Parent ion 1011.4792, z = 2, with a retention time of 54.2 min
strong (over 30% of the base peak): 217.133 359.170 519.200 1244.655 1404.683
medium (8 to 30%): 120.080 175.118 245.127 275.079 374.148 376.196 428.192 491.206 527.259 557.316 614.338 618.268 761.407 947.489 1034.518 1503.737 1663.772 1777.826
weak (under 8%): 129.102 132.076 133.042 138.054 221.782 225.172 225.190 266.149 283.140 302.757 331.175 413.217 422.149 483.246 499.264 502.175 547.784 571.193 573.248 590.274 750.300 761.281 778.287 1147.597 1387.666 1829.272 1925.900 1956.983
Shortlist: {"PFNC[+57.0215]VC[+57.0215]PLSWFGPWVR": "99%"}
Mods: carbamidomethylation on C4 and carbamidomethylation on C6
Formula: C96H132N24O21S2
Intensity explained: 83%
Bonds covered: 12 of 15
Neutral mass: 2020.944 Da
Order not fixed by the main ion series: P1-F2, P13-V15
Annotated peaks:
- imm F, 120.080
- imm C(cam), 133.042
- y1, 175.118
- a2, 217.133
- b2, 245.127
- int(NC[+57.0215]), 275.079
- a3, 331.175
- b3, 359.170
- int(NC[+57.0215]V), 374.148
- int(FNC[+57.0215]), 422.149
- a4, 491.206
- b4-NH3, 502.175
- b4, 519.200
- y4, 557.316
- a5, 590.274
- y5, 614.338
- b5, 618.268
- y6, 761.407
- y7, 947.489
- y8, 1034.518
- y9, 1147.597
- y10, 1244.655
- y11-NH3, 1387.666
- y11, 1404.683
- y12, 1503.737
- y13, 1663.772
- y14, 1777.826

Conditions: The biological material was derived from Homo sapiens. Sample details: material: urine; clinical group: healthy; extract: protein fraction (ultrafiltration retentate, digested); fraction: fraction 6; method: LC-MS/MS, Q Exactive. Fragmentation | HCD.